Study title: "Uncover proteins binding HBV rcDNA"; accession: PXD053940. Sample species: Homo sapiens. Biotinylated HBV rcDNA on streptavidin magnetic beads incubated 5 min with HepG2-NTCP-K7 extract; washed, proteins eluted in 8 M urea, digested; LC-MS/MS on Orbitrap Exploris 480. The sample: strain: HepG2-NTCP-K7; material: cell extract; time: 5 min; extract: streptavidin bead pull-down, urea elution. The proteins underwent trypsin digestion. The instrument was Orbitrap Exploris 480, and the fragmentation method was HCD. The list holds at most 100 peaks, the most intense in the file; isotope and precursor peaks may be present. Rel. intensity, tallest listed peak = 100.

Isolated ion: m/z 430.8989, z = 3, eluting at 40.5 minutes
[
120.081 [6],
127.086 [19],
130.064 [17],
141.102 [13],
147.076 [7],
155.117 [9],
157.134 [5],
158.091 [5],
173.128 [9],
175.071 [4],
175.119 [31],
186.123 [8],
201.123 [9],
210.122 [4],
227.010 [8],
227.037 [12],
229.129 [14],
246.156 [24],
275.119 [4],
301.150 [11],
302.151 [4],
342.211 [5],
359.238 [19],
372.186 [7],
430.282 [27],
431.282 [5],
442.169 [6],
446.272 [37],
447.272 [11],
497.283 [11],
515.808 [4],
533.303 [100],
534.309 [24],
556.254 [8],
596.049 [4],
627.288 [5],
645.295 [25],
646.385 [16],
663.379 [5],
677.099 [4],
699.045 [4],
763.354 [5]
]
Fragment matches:
175.12	y1
246.16	y2
359.24	y3
446.27	y4
533.30	y5
646.39	y6
186.12	b1
301.15	b2
645.30	b5
158.09	y1-17
229.13	y2-17
342.21	y3-17
556.25	b4-18
627.29	b5-18
147.08	SS-28 internal
173.13	LS-28 internal
175.07	SS internal
201.12	LS internal
302.15	b2+i
447.27	y4+i
534.31	y5+i
Assignment: [+57.0215]-KDWSALSSLAR
Confidence: fairly confident, 85%
Molecular formula: C56H91N17O18; Mass error: +1.6 ppm; Bonds covered: 8 of 10; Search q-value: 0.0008; From protein: Ladinin-1 (LAD1, O00515); Residues: 6-16; Taxon: Homo sapiens; Stretches of unproven order: W3-A5